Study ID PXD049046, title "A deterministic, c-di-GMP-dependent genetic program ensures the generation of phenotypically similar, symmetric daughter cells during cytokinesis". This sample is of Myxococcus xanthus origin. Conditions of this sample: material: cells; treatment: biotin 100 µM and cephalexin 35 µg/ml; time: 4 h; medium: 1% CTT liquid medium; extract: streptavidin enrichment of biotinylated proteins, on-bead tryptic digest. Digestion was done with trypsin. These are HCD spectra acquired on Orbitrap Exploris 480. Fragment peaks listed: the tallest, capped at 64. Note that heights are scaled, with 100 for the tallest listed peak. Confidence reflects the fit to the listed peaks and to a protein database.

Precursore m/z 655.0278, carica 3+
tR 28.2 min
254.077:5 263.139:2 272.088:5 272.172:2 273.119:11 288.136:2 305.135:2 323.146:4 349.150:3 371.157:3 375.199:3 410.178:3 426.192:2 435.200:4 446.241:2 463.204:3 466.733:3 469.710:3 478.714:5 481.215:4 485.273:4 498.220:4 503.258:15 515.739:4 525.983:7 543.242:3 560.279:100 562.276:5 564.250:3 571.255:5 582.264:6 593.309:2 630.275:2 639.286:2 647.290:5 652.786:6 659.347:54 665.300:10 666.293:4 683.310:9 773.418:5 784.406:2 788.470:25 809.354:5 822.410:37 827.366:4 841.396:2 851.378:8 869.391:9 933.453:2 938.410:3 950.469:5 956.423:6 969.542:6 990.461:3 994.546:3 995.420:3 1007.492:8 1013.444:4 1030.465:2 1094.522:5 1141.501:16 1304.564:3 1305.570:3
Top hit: LKPMAGGEPIPVALDEVAR
P(correct): 0.60
Other possibilities: -
Annotation:
y7: 773.418
y9: 969.542
y9²⁺: 485.273
b8: 784.406
b10: 994.546
Probable second peptide in the scan: NAHSATTWSGQYVGGAEAR, 3+, precursor 654.97. Ions: b3 323.146, y3 375.199, b4 410.178, y4 446.241, b5 481.215, y5 503.258, y6 560.279, b6 582.264, y7 659.347, b7 683.310, y8 822.410, b8 869.391, y9 950.469, b9 956.423, y10 1007.492, b10 1013.444, y11 1094.522, b11 1141.501, b12 1304.564